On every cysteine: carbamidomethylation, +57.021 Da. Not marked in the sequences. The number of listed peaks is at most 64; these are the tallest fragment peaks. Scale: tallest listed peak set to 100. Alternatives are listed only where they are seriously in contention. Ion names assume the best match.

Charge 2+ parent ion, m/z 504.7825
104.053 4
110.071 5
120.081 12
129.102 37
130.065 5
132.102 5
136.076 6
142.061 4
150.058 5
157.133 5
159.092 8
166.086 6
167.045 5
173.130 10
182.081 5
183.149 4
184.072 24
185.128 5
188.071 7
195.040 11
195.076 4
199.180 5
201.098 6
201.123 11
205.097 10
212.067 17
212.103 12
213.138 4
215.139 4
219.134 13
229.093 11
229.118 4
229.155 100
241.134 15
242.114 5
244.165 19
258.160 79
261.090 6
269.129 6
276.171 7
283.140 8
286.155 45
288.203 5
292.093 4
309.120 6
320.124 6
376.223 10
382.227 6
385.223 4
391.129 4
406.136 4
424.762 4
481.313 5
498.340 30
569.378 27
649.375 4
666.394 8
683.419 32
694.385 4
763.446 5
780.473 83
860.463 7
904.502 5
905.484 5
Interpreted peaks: {"y1": 132.102, "y2": 288.203, "y4": 498.340, "y5": 569.378, "y6": 683.419, "y7": 780.473, "b2": 229.093, "y4-NH3": 481.313, "y6-NH3": 666.394, "y7-NH3": 763.446, "y7-NH3 2+": 382.227, "b2-NH3": 212.067, "b3-NH3": 309.120, "a2": 201.098, "int. PNA": 283.140, "int. PNAPIR": 649.375}
Proposed peptides:
1) NNPNAPIRL (prob. 99%)
Modified residues: none; Error: -0.8 ppm; Intensity explained: 31%; Cleavages seen: 6 of 8; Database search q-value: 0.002; Species: Caenorhabditis elegans; Residues the ladder does not order: P6-I7

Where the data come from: Source organism: Caenorhabditis elegans. Conditions of this sample: strain: syp-4::ha(ie29); gfp::cosa-1(meIs8); genotype: HA-tagged SYP-4, GFP-tagged COSA-1; material: meiotic nuclei from germline; time: young adult (48 hours after L1); medium: peptone-enriched nematode growth medium with E. coli OP50; treatment: bait: anti-HA antibody (SYP-4::HA); extract: anti-HA immunoprecipitation, in-gel digestion. The protease here was chymotrypsin.